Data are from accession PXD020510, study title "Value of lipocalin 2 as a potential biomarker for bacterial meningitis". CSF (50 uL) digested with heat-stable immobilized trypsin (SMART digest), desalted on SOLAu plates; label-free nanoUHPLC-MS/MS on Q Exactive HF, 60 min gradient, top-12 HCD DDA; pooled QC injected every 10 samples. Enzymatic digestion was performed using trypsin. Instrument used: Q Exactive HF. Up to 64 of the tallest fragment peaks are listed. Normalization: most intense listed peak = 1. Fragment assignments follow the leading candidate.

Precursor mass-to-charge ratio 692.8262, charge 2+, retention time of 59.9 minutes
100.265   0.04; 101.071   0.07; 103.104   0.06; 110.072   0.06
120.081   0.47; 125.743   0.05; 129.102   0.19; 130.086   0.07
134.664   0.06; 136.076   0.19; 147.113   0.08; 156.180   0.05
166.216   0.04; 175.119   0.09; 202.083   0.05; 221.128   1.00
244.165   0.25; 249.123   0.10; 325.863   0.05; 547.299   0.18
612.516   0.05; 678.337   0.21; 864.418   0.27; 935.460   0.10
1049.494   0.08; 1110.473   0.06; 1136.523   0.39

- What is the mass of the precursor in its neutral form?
  Mass (neutral) 1383.638 Da, computed as (m/z − 1.00728) × 2.

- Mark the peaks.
  y(1): 175.119
y(4): 547.299
y(5): 678.337
y(6): 864.418
y(7): 935.460
y(8): 1049.494
y(9): 1136.523
b(2): 249.123
a(2): 221.128
internal-SN: 202.083
imm F: 120.081

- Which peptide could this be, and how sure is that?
  - TFSNAWMSWVR [almost certain, 99%]

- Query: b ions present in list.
  b2.

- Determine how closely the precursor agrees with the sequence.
  Computed m/z 692.8270, giving -1.1 ppm error.

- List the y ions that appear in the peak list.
  y1, y4, y5, y6, y7, y8 and y9.

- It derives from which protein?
  Immunoglobulin heavy variable 3-15 (IGHV3-15, A0A0B4J1V0), residues 47 to 57.